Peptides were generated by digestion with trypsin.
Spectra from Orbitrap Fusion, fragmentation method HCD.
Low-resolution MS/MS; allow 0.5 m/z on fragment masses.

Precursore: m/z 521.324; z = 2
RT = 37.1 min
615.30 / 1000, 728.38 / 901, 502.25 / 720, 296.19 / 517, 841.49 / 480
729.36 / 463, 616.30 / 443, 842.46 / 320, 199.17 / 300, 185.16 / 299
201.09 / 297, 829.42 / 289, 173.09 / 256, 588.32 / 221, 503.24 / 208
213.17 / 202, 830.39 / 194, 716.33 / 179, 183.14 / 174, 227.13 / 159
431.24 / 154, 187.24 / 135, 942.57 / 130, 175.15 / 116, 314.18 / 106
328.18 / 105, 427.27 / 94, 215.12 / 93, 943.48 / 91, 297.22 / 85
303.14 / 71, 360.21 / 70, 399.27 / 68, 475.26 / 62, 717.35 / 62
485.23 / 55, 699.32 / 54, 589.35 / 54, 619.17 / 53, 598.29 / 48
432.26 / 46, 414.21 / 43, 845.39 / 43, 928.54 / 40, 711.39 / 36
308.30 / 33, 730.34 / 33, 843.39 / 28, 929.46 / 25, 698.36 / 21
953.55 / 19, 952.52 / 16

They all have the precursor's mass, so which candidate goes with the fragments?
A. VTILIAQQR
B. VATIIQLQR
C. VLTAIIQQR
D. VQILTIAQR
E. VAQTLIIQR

VTILIAQQR, choice A. How many b and y ions match? 12 for A, 3 for B, 8 for C, 4 for D and 3 for E.

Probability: 99%
Assigned peaks: y5 (615.30), y6 (728.38), y4 (502.25), b3-H2O (296.19), y7 (841.49), y6 iso1 (729.36), y5 iso1 (616.30), y7 iso1 (842.46), b2 (201.09), a2 (173.09), y4 iso1 (503.24), b2-H2O (183.14), y3 (431.24), y8 (942.57), y1 (175.15), b3 (314.18), b4 (427.27), y8 iso1 (943.48), y2 (303.14), a4 (399.27), y4-NH3 (485.23), y5-NH3 (598.29), y3 iso1 (432.26), y3-NH3 (414.21), y5++ (308.30)